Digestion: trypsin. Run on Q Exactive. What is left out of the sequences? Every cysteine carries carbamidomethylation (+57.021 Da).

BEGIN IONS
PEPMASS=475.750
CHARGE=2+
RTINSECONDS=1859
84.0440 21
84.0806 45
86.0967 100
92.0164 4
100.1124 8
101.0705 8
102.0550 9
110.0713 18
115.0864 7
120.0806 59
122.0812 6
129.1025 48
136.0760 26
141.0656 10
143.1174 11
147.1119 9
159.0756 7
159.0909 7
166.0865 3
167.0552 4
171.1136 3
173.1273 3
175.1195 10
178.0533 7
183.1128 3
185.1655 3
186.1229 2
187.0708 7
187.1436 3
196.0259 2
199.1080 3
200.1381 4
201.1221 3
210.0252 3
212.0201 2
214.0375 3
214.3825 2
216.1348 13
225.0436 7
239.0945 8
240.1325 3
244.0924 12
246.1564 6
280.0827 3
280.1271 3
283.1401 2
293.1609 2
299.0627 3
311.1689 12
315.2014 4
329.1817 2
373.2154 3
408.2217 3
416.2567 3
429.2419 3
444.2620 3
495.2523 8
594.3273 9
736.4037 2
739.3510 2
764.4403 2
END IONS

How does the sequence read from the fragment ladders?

Neutral precursor mass: 949.485 Da, from m/z 475.750 at charge 2+.

Start at 19.018 (water plus a proton) and follow the y series from the C-terminus:
y1 166.0865: +147.0687 = F
y2 280.1271: +114.0406 = N
y3 408.2217: +128.0946 = K
y4 495.2523: +87.0306 = S
y5 594.3273: +99.0750 = V
y7 764.4403: +170.1130 = a gap that fits A + V, or G + L/I (order open)
The last y ion falls 186.05 short of MH+, which corresponds to a gap that fits A + D, or E + G (order open)

b fragments, read from the N-terminus, starting with one proton (1.007):
b ion 187.0708: +186.0635 = a gap that fits W, or A + D, or E + G (order open)
b ion 244.0924: +57.0216 = G

From b 244.0924, y 594.3273 and the neutral mass: 113.08 = L/I

Combined: {186.0635}GLVSKNF. These steps give only the mass of each gap. L stands for leucine or isoleucine, which have the same mass.

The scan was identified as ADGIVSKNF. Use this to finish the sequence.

- AD: calculated 186.064, observed 186.0635
Whole peptide: calculated 949.487 Da, measured 949.485.

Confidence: almost certain
Ions assigned:
84.0806 → immonium K-NH3
86.0967 → immonium L/I
120.0806 → immonium F
159.0756 → a2
166.0865 → y1
187.0708 → b2
244.0924 → b3
280.1271 → y2
315.2014 → internal-VSK
408.2217 → y3
429.2419 → internal-VSKN
495.2523 → y4
594.3273 → y5
764.4403 → y7